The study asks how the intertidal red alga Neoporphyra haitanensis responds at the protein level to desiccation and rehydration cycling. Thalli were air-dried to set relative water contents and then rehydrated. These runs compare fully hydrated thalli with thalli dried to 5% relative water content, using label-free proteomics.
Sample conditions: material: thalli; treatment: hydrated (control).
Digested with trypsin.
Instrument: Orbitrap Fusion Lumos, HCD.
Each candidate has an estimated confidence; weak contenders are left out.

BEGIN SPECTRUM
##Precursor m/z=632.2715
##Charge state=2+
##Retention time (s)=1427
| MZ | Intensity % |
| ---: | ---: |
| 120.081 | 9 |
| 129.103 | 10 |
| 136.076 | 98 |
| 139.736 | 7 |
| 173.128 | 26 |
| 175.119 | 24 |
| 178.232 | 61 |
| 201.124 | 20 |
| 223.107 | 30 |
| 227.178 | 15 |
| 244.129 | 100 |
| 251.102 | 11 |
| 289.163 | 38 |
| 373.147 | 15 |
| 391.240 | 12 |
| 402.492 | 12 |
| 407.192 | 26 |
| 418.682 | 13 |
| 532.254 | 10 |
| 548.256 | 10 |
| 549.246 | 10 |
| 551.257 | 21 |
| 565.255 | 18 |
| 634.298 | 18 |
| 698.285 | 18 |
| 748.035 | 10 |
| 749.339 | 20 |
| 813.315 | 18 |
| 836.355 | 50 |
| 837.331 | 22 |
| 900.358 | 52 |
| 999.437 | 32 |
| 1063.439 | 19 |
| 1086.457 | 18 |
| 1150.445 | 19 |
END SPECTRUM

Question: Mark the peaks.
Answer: 136.076 -> imm(Y) | 900.358 -> y8 | 836.355 -> y8-CH4SO | 289.163 -> y3 | 173.128 -> a2 | 175.119 -> y1 | 551.257 -> y5 | 201.124 -> b2 | 1150.445 -> y10 | 698.285 -> y6 | 634.298 -> y6-CH4SO | 813.315 -> y7 | 1086.457 -> y10-CH4SO | 120.081 -> imm(F)

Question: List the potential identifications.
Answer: LSYSDM(+15.99)FDGGR (0.99)

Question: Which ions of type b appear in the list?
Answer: b2.